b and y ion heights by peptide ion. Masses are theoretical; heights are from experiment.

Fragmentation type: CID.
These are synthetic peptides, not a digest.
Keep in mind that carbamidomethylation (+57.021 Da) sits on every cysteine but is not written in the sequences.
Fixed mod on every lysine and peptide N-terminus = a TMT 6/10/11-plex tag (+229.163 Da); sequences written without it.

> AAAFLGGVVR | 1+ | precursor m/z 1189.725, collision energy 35
372.244(90) [b_2+]
430.277(10) [y_4+]
443.282(200) [b_3+]
487.299(20) [y_5+]
590.350(420) [b_4+]
600.383(30) [y_6+]
703.434(410) [b_5+]
747.451(30) [y_7+]
760.456(250) [b_6+]
817.477(609) [b_7+]
818.488(60) [y_8+]
889.525(40) [y_9+]
916.545(999) [b_8+]
1015.614(889) [b_9+]

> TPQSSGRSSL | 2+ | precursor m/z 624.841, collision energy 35
219.134(20) [y_2+]
303.664(130) [y_6++]
306.166(20) [y_3+]
331.218(430) [b_1+]
428.271(10) [b_2+]
459.736(50) [y_9++]
472.262(250) [b_7++]
515.778(90) [b_8++]
519.289(20) [y_5+]
556.329(110) [b_3+]
559.294(230) [b_9++]
606.321(330) [y_6+]
643.361(60) [b_4+]
693.353(60) [y_7+]
730.393(60) [b_5+]
787.415(50) [b_6+]
821.411(10) [y_8+]
918.464(999) [y_9+]

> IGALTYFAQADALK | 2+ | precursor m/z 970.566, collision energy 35
343.254(500) [b_1+]
376.276(807) [y_1+]
400.276(230) [b_2+]
471.313(307) [b_3+]
473.282(96) [y_7++]
489.360(250) [y_2+]
546.816(154) [y_8++]
560.397(807) [y_3+]
584.397(365) [b_4+]
628.348(38) [y_9++]
675.424(288) [y_4+]
678.872(77) [y_10++]
685.445(749) [b_5+]
735.414(173) [y_11++]
746.461(480) [y_5+]
770.932(115) [y_12++]
799.443(96) [y_13++]
848.508(500) [b_6+]
874.520(577) [y_6+]
945.557(519) [y_7+]
995.576(327) [b_7+]
1066.613(480) [b_8+]
1092.625(557) [y_8+]
1194.672(307) [b_9+]
1255.688(653) [y_9+]
1265.709(230) [b_10+]
1356.736(442) [y_10+]
1380.736(999) [b_11+]
1451.773(327) [b_12+]
1469.820(135) [y_11+]
1540.857(192) [y_12+]
1564.857(653) [b_13+]
1597.879(596) [y_13+]

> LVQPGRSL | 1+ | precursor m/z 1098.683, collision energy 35
343.254(100) [b_1+]
442.323(310) [b_2+]
529.309(220) [y_5+]
570.381(999) [b_3+]
657.368(70) [y_6+]
667.434(20) [b_4+]
724.456(80) [b_5+]
756.436(80) [y_7+]
880.557(490) [b_6+]
967.589(280) [b_7+]

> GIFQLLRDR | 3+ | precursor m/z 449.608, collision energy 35
175.119(140) [y_1+]
287.192(10) [b_1+]
290.146(30) [y_2+]
336.711(20) [y_5++]
400.276(130) [b_2+]
474.275(20) [y_7++]
529.340(50) [b_7++]
547.344(110) [b_3+]
559.331(50) [y_4+]
586.853(999) [b_8++]
675.403(100) [b_4+]
788.487(40) [b_5+]